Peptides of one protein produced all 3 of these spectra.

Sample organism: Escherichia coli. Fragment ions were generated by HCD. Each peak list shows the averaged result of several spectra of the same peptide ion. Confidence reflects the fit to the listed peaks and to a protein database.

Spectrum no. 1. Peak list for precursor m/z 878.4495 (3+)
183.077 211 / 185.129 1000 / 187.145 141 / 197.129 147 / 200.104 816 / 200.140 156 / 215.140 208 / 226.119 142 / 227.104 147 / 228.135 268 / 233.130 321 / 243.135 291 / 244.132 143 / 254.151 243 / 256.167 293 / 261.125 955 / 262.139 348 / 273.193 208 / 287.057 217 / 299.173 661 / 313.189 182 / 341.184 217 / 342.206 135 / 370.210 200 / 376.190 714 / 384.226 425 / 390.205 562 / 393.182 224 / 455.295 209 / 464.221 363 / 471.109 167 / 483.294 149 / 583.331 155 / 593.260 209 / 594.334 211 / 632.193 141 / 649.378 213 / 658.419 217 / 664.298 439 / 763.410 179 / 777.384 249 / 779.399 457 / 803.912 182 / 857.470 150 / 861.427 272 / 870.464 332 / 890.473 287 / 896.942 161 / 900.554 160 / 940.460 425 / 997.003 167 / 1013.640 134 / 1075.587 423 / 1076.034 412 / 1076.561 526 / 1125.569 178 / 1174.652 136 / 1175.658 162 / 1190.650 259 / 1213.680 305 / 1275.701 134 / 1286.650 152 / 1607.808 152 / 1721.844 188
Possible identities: {"AIAQVGTISAN(deam)SDETVGKLIAEAMDK": "99%"}
Identified fragments:
m/z 185.129: b2
m/z 187.145: internal TI-CO
m/z 197.129: internal TI-H2O
m/z 200.104: internal AQ
m/z 200.140: internal QV-CO
m/z 215.140: internal TI
m/z 228.135: internal QV
m/z 244.132: y2-H2O
m/z 256.167: b3
m/z 262.139: y2
m/z 299.173: internal AQV
m/z 313.189: internal IAQ
m/z 384.226: b4
m/z 393.182: y3
m/z 455.295: a5
m/z 464.221: y4
m/z 483.294: b5
m/z 593.260: y5
m/z 664.298: y6
m/z 777.384: y7
m/z 803.912: y15^2
m/z 861.427: y16^2
m/z 890.473: y8
m/z 896.942: y17^2
m/z 940.460: y18^2
m/z 997.003: y19^2
m/z 1075.587: y10
m/z 1076.034: y21^2
m/z 1076.561: b22-H2O^2
m/z 1125.569: y22^2
m/z 1174.652: y11
m/z 1175.658: y11 isotope
m/z 1275.701: y12
m/z 1721.844: y16

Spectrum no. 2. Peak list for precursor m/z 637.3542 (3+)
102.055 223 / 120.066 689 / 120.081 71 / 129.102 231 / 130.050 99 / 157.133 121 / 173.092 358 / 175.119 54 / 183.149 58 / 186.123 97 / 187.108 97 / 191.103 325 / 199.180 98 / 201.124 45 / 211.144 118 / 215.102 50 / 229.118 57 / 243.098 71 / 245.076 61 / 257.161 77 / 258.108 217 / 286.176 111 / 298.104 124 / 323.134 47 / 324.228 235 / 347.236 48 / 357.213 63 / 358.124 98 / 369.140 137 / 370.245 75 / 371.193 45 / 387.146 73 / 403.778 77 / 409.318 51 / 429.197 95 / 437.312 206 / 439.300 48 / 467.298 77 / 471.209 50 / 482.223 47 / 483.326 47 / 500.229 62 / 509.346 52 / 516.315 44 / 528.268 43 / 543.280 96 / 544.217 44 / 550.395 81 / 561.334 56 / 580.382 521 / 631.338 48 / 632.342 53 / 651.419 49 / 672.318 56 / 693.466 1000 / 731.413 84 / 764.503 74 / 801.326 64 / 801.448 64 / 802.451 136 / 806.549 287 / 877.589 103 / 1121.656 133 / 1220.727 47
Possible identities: {"AGKPLLIIAEDVEGEALAT": "99%"}
Identified fragments:
m/z 102.055: y1-H2O
m/z 120.066: y1
m/z 120.081: b3-H2O^2
m/z 173.092: y2-H2O
m/z 183.149: internal PL-CO
m/z 186.123: internal GK
m/z 187.108: internal DV-CO
m/z 191.103: y2
m/z 201.124: internal VE-CO
m/z 211.144: internal PL
m/z 215.102: internal DV
m/z 229.118: internal VE
m/z 245.076: internal ED
m/z 257.161: b3
m/z 258.108: internal GEA
m/z 286.176: y3-H2O
m/z 324.228: internal PLL
m/z 347.236: b7^2
m/z 357.213: y4-H2O
m/z 371.193: internal GEAL
m/z 387.146: internal EGEA
m/z 403.778: b8^2
m/z 429.197: internal IAED
m/z 437.312: internal PLLI
m/z 439.300: b9^2
m/z 467.298: b5
m/z 543.280: y6-H2O
m/z 550.395: internal PLLII
m/z 561.334: b11^2
m/z 580.382: b6
m/z 672.318: y7-H2O
m/z 693.466: b7
m/z 806.549: b8
m/z 877.589: b9
m/z 1121.656: b11
m/z 1220.727: b12

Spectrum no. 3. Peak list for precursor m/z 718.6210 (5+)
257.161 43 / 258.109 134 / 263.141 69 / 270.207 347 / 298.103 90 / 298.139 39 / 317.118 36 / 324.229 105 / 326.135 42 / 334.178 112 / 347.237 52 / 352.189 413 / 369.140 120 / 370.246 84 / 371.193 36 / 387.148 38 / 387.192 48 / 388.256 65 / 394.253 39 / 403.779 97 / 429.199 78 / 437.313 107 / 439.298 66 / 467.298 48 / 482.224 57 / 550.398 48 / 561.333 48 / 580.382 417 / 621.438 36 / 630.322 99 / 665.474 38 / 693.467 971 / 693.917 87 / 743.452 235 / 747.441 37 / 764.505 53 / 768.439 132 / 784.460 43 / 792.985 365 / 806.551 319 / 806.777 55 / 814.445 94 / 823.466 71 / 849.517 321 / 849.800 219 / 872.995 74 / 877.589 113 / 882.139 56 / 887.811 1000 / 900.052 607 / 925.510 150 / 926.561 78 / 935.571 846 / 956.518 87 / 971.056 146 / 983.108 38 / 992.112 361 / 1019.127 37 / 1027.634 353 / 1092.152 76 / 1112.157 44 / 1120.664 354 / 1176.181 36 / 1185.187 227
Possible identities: {"AGKPLLIIAEDVEGEALATLVVNTMRGIVKVAAVK": "99%"}
Identified fragments:
m/z 257.161: b3
m/z 258.109: internal GEA
m/z 324.229: internal PLL
m/z 347.237: b7^2
m/z 370.246: y4-H2O
m/z 371.193: internal GEAL
m/z 387.148: internal EGEA
m/z 388.256: y4
m/z 403.779: b8^2
m/z 429.199: internal IAED
m/z 437.313: internal PLLI
m/z 439.298: b9^2
m/z 467.298: b5
m/z 550.398: internal PLLII
m/z 561.333: b11^2
m/z 580.382: b6
m/z 621.438: internal PLLIIA
m/z 665.474: a7
m/z 693.467: b7
m/z 693.917: y13^2
m/z 743.452: y14^2
m/z 747.441: y22^3
m/z 792.985: y15^2
m/z 806.551: b8
m/z 877.589: b9
m/z 900.052: y17^2
m/z 926.561: y18-H2O^2
m/z 935.571: y18^2
m/z 983.108: y19-H2O^2
m/z 992.112: y19^2
m/z 1019.127: y20-NH3^2
m/z 1027.634: y20^2
m/z 1092.152: y21^2
m/z 1112.157: y22-NH3^2
m/z 1120.664: y22^2
m/z 1176.181: y23-H2O^2
m/z 1185.187: y23^2

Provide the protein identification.
Chaperonin GroEL (groEL, P0A6F5).

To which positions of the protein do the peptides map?
AIAQVGTISANSDETVGKLIAEAMDK (143-168), AGKPLLIIAEDVEGEALAT (243-261), AGKPLLIIAEDVEGEALATLVVNTMRGIVKVAAVK (243-277).

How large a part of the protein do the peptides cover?
61/548 residues (11%).